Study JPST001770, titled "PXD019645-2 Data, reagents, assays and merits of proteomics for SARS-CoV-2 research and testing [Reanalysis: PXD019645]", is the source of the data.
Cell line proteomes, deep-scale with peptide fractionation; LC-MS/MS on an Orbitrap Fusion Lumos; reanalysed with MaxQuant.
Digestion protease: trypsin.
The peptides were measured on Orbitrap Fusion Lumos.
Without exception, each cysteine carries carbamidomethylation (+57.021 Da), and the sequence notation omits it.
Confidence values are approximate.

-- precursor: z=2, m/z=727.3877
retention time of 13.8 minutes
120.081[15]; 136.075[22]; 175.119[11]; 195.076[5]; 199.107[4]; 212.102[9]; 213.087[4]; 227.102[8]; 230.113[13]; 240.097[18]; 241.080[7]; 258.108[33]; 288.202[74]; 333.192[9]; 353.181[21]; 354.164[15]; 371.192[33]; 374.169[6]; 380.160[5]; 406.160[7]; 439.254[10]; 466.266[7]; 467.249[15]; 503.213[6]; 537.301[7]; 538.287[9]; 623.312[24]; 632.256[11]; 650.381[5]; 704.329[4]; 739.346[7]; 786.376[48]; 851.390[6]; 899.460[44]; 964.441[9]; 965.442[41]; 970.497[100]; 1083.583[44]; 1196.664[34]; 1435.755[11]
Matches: {"QELIALYGYDIR": "99%"}
Mods: none
Theoretical neutral mass: 1452.7613 Da
Precursor mass error: -0.3 ppm
Bonds covered: 8 of 11
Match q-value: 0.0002
Precursor neutral mass: 1452.761 Da
Residues the ladder does not order: Q1-E2, G8-D10
Peaks accounted for: 175.119: y1 +R | 288.202: y2 +I | 623.312: y5 +GYD | 786.376: y6 +Y | 899.460: y7 +L | 970.497: y8 +A | 1083.583: y9 +I | 1196.664: y10 +L | 258.108: b2 +QE | 371.192: b3 +L | 240.097: b2-H2O | 241.080: b2-NH3 | 353.181: b3-H2O | 354.164: b3-NH3 | 466.266: b4-H2O | 467.249: b4-NH3 | 537.301: b5-H2O | 538.287: b5-NH3 | 650.381: b6-H2O | 230.113: a2 | 136.075: imm. Y